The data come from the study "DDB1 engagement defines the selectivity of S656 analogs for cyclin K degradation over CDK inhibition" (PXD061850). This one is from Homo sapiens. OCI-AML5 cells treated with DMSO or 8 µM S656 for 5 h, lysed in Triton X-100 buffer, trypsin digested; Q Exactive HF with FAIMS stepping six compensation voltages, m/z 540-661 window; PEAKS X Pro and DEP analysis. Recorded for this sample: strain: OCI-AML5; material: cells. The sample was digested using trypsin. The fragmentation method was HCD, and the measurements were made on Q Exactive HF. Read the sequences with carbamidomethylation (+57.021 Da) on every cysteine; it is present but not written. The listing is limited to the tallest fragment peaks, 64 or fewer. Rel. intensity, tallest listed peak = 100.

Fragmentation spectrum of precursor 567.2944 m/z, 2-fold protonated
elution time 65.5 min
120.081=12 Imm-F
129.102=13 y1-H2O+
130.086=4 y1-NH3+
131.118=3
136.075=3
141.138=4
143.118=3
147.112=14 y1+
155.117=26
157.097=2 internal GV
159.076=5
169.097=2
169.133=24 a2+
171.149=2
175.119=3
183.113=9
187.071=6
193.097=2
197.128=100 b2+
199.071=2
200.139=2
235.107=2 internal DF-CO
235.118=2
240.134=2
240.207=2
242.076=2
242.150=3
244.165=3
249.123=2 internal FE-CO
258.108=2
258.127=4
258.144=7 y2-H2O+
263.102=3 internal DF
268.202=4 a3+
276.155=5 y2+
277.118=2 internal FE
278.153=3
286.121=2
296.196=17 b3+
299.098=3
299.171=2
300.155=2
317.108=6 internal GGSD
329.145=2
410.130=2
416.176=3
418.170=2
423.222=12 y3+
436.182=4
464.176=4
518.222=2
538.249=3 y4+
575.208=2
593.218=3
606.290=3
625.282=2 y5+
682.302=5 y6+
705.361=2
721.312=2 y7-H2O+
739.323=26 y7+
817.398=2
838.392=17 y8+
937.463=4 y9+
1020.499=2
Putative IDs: {"[Delta:H(2)C(2)]-IGVVGGSDFEK": "80%"}
Neutral mass: 1132.574 Da